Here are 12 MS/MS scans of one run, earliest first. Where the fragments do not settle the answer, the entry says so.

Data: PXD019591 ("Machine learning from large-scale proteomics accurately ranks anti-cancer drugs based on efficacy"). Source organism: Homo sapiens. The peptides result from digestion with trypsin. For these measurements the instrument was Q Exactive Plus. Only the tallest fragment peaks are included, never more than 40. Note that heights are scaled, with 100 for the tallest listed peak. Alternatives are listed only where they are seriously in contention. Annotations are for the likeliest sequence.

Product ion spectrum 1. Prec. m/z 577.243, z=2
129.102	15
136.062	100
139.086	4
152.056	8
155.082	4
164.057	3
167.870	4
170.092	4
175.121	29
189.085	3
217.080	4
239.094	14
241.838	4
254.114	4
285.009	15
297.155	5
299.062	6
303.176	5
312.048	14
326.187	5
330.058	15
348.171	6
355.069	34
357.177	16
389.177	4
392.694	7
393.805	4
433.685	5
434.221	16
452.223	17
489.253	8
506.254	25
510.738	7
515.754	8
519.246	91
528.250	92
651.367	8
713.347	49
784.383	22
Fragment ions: prec-98(2+) (528.250), y5 (713.347), y1 (175.121), y6 (784.383), y5(2+) (357.177), y7-98(2+) (434.221), y3 (489.253), y6(2+) (392.694), y5-18(2+) (348.171), y2 (303.176), b2 (189.085)
Match: STT(ph)AHSWQR
Confidence: 50%
Alternative assignments: S(ph)TTAHSWQR (prob. 40%); ST(ph)TAHSWQR (prob. 5%)
Same sequence; the site is what is uncertain.

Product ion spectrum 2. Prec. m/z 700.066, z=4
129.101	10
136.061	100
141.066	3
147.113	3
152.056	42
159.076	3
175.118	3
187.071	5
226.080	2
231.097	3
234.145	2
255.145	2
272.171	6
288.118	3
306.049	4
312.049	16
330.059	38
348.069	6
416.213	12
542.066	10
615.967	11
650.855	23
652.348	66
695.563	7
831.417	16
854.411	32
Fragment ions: y17(2+) (854.411), y9 (831.417), y9(2+) (416.213), y1-18 (129.101), prec-18(4+) (695.563), b2 (187.071), b3 (288.118), a2 (159.076), y1 (147.113), y2 (234.145)
Match: ADTEGKS(ph)PSHSSSNRPFTPPTSTGGSK
Confidence: 40%
Alternative assignments: ADTEGKSPSHSSSNRPFT(ph)PPTSTGGSK (prob. 5%); ADTEGKSPS(ph)HSSSNRPFTPPTSTGGSK (prob. 5%)
Same sequence; the site is what is uncertain.

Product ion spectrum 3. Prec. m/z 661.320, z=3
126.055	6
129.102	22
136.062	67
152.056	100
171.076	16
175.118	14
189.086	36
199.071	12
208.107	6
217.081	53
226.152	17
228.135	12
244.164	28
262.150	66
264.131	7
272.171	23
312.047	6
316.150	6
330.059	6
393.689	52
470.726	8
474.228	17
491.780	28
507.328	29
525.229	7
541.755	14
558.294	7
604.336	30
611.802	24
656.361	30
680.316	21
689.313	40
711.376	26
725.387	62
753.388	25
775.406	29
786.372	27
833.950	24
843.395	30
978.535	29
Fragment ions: y2 (262.150), y7(2+) (393.689), y6 (689.313), y8 (843.395), b5 (507.328), y7 (786.372), b2 (226.152), y1 (175.118), y9(2+) (470.726), internal-PPSQD (525.229)
Match: KPAPLPPSSS(ph)PGPPSQDSR
Confidence: 55%
Alternative assignments: KPAPLPPSS(ph)SPGPPSQDSR (prob. 20%); KPAPLPPS(ph)SSPGPPSQDSR (prob. 15%)
Same sequence; the site is what is uncertain.

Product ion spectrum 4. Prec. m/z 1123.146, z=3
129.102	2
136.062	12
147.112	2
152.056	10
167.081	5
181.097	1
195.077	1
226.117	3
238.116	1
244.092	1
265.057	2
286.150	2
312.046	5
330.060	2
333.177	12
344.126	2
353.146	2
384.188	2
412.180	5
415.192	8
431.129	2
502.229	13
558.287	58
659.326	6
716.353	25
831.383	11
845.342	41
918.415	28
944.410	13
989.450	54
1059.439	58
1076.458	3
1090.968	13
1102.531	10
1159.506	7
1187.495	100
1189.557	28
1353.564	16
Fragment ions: b10 (1187.495), b9 (1059.439), y5 (558.287), y10 (989.450), b7 (845.342), y9 (918.415), y12 (1189.557), y7 (716.353), b12-98 (1353.564), b8 (944.410), y21(2+) (1090.968), b4 (502.229), y3 (333.177), y8 (831.383), y11 (1102.531), b3 (415.192), a10 (1159.506), y6 (659.326), internal-PQGE (412.180), internal-QP (226.117), internal-PMD (344.126), internal-PSAQ (384.188), y1 (147.112), internal-PS(ph) (265.057), b2 (286.150), y1-18 (129.102), internal-DQ (244.092)
Match: REESPMDVDQPS(ph)PSAQDTQSIASDGTPQGEK
Confidence: 85%
Alternative assignments: REESPMDVDQPSPS(ph)AQDTQSIASDGTPQGEK (prob. 10%)
Same sequence; the site is what is uncertain.

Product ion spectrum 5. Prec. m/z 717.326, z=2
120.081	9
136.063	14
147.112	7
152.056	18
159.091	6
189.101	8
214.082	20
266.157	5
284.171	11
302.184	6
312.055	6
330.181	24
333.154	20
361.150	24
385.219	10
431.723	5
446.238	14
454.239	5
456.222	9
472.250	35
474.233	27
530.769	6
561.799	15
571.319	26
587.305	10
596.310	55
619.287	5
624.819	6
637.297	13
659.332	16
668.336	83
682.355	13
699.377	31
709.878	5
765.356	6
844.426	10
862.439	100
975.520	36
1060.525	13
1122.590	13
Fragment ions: y7 (862.439), prec-98(2+) (668.336), y10-98(2+) (596.310), y8 (975.520), y4 (472.250), y6 (699.377), b5-98 (474.233), y5 (571.319), b4-98 (361.150), b3-98 (214.082), y9(2+) (561.799), y6-17 (682.355), y9 (1122.590), b6-98 (637.297), y2 (284.171), y3 (385.219), y7-18 (844.426), F immonium (120.081), y1 (147.112), b7-98 (765.356), b3 (312.055), y11-98(2+) (624.819), y4-18 (454.239), y7(2+) (431.723)
Match: SGS(ph)FLYQVSTHK
Confidence: 99%

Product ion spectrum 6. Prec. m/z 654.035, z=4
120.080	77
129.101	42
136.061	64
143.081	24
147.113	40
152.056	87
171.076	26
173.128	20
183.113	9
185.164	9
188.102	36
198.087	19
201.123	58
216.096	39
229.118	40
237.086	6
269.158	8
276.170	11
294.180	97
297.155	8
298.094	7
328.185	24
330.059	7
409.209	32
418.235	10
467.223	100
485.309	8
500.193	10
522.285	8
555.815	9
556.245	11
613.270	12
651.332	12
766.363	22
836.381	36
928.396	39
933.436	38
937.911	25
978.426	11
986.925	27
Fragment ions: y2 (294.180), F immonium (120.080), y1-18 (129.101), y1 (147.113), b2 (216.096), a2 (188.102), y3 (409.209), y17-98(2+) (986.925), internal-VDL (328.185), y6 (766.363), b2-18 (198.087), y5 (651.332), y2-18 (276.170), internal-TTC(cam)H (500.193), b3-18 (297.155), y4 (522.285)
Match: NTVDLVTTC(cam)HIHS(ph)SSDDEIDFK
Confidence: 25%
Alternative assignments: NTVDLVTTC(cam)HIHSS(ph)SDDEIDFK (prob. 25%); NTVDLVTTC(cam)HIHSSS(ph)DDEIDFK (prob. 20%); NTVDLVT(ph)TC(cam)HIHSSSDDEIDFK (prob. 10%)
Same sequence; the site is what is uncertain.

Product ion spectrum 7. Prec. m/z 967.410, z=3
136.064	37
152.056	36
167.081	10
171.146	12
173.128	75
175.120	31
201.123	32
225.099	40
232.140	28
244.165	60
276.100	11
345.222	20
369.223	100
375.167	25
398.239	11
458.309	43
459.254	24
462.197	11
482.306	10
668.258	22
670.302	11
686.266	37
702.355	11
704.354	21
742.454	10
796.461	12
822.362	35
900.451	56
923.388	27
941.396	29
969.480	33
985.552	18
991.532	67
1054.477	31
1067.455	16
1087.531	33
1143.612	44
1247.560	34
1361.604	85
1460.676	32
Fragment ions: y2 (244.165), y8 (900.451), b2 (225.099), b7 (686.266), y9-98 (969.480), b11 (1054.477), b10 (941.396), b10-18 (923.388), y4 (459.254), b7-18 (668.258), y13-98(2+) (704.354), y9 (1067.455), b10-18(2+) (462.197), y6 (702.355)
Match: SHSESASPSALSSS(ph)PNNLS(ph)PTGWSQPK
Confidence: 60%
Alternative assignments: SHSESASPSALSS(ph)SPNNLS(ph)PTGWSQPK (prob. 15%); SHSESASPSALS(ph)SSPNNLS(ph)PTGWSQPK (prob. 10%)
Same sequence; the site is what is uncertain.

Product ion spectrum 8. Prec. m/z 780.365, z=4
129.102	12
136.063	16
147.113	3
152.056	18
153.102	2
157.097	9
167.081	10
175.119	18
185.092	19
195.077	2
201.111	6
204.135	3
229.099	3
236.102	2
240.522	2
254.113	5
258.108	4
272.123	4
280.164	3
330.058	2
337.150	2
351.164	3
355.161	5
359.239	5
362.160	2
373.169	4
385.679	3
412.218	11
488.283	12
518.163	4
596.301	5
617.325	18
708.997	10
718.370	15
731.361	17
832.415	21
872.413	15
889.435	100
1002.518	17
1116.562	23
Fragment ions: y8 (889.435), y10 (1116.562), y7 (832.415), b3-17(2+) (185.092), y1 (175.119), y5 (617.325), y9 (1002.518), y8-17 (872.413), y6 (718.370), y4 (488.283), internal-PSLN (412.218), y3 (359.239), internal-PSS-18 (254.113), internal-PSST (373.169), b2 (258.108), internal-PSS (272.123), internal-PM (229.099)
Match: QEKPSSPSPMPSSTPS(ph)PSLNLGNTEEAIR
Confidence: 25%
Alternative assignments: QEKPSS(ph)PSPMPSSTPSPSLNLGNTEEAIR (prob. 15%); QEKPSSPS(ph)PMPSSTPSPSLNLGNTEEAIR (prob. 15%); QEKPSSPSPMPSST(ph)PSPSLNLGNTEEAIR (prob. 15%)
Same sequence; the site is what is uncertain.

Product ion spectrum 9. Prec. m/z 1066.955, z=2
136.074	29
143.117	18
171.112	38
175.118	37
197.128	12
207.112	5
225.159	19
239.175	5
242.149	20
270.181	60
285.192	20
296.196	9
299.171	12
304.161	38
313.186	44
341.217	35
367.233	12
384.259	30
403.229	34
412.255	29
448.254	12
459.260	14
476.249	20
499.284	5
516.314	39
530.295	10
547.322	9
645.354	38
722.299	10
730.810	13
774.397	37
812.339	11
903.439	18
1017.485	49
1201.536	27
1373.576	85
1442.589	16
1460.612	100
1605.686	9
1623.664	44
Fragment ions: y13-98 (1460.612), y12-98 (1373.576), b3 (270.181), y8 (1017.485), y14-98 (1623.664), y4 (516.314), b2 (171.112), y2 (304.161), y5 (645.354), y6 (774.397), y1 (175.118), b4 (341.217), y3 (403.229), a5 (384.259), Y immonium (136.074), b5 (412.255), y10-98 (1201.536), internal-VAA (242.149), a2 (143.117), y7 (903.439), y13-98(2+) (730.810), y14-98(2+) (812.339), y4-17 (499.284)
Match: GLVAAYSGDS(ph)DNEEELVER
Confidence: 99%

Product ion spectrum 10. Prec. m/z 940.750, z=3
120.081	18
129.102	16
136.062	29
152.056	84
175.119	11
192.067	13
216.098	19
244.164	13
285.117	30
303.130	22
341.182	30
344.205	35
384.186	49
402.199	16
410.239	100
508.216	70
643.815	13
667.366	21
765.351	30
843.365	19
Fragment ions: y4-98 (410.239), y4 (508.216), b4-18 (384.186), y7 (765.351), b3-18 (285.117), b3 (303.130), y7-98 (667.366), b2 (216.098), F immonium (120.081), y1-18 (129.102), b4 (402.199), y2 (244.164)
Match: TNSVISVC(cam)SSSNLAGNDDSFGSLPS(ph)PK
Confidence: 60%

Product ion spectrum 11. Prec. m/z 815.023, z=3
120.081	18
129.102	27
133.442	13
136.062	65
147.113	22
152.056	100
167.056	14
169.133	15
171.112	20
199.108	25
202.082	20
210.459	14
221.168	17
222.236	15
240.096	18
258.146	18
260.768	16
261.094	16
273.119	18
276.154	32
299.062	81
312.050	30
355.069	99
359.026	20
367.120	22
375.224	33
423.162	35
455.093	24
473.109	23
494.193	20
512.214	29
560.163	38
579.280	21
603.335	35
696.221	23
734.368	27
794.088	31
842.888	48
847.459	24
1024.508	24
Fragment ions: y5 (603.335), y3 (375.224), y2 (276.154), b5-98 (512.214), y1-18 (129.102), y7 (847.459), y1 (147.113), b2-18 (240.096), y2-18 (258.146)
Match: EQNS(ph)ALPTSSQDEELMEVVEK
Confidence: 35%
Alternative assignments: EQNSALPTSS(ph)QDEELMEVVEK (prob. 25%); EQNSALPTS(ph)SQDEELMEVVEK (prob. 15%); EQNSALPT(ph)SSQDEELMEVVEK (prob. 15%)
Same sequence; the site is what is uncertain.

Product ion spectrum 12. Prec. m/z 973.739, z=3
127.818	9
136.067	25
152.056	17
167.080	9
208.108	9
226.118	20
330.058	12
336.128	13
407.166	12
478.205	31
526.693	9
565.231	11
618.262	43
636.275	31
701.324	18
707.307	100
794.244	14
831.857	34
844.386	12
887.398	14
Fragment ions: b8 (707.307), b7-18 (618.262), y13(2+) (831.857), b7 (636.275), b5 (478.205), internal-PQ (226.118), y5 (701.324), y6 (887.398), b3 (336.128), b4 (407.166), b6 (565.231)
Match: (pyro)-QSHAASAAPQASS(ph)PPDYTMAWAEYYR
Confidence: 70%
Alternative assignments: (pyro)-QSHAASAAPQAS(ph)SPPDYTMAWAEYYR (prob. 15%)
Same sequence; the site is what is uncertain.